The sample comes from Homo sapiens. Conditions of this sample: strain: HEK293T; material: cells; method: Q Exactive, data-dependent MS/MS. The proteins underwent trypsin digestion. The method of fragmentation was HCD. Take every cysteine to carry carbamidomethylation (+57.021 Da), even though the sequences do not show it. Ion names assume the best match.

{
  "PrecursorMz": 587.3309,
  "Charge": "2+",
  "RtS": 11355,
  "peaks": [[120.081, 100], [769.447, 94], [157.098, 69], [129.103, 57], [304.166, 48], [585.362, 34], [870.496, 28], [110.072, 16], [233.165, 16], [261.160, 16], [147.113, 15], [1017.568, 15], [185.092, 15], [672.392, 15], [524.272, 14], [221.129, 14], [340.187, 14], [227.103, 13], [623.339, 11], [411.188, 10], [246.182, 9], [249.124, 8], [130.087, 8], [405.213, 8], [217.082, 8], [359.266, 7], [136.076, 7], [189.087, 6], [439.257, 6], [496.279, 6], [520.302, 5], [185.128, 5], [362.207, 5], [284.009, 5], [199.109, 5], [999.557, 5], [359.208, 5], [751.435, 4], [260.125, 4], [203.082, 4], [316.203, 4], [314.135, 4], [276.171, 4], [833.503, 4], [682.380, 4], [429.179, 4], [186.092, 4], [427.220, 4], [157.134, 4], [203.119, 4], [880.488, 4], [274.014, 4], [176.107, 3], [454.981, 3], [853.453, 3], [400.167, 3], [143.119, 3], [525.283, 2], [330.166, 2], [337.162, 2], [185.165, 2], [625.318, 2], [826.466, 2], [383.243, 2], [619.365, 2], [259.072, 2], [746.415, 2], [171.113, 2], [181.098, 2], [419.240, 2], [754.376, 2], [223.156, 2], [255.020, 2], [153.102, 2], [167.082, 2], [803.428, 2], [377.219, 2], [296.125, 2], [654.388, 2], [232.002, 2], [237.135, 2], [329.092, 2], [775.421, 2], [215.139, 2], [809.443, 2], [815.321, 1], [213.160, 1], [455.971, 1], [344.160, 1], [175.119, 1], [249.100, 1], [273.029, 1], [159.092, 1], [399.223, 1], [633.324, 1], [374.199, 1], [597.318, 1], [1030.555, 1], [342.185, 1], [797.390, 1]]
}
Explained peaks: immonium F 120.081 | y7 769.447 | b1 157.098 | a1 129.103 | b2 304.166 | y5 585.362 | y8 870.496 | y1 147.113 | y9 1017.568 | int PS 185.092 | y6 672.392 | int PSPEI 524.272 | int FT-CO 221.129 | int PEI 340.187 | int PE 227.103 | int PSPEIV 623.339 | int PSPE 411.188 | y2 246.182 | int FT 249.124 | y1-NH3 130.087 | b3 405.213 | y3 359.266 | int PEIV 439.257 | int TP 199.109 | y9-H2O 999.557 | y7-H2O 751.435 | int SPE 314.135 | a2 276.171 | int SPEI 427.220 | int IV-CO 185.165 | int TP-CO 171.113 | int TP-H2O 181.098 | int PS-H2O 167.082 | a3 377.219 | int SPE-H2O 296.125 | y6-H2O 654.388 | int IV 213.160 | b7-H2O 797.390
Ranking:
- (+43.01)-LFTPSPEIVK [high, 99%]
Modifications: carbamylation on the N-terminus | Monoisotopic mass: 1172.6441 Da | Error: +2.7 ppm | Cleavages seen: 8 of 9 | Organism: Homo sapiens | Order taken from the database: P6-E7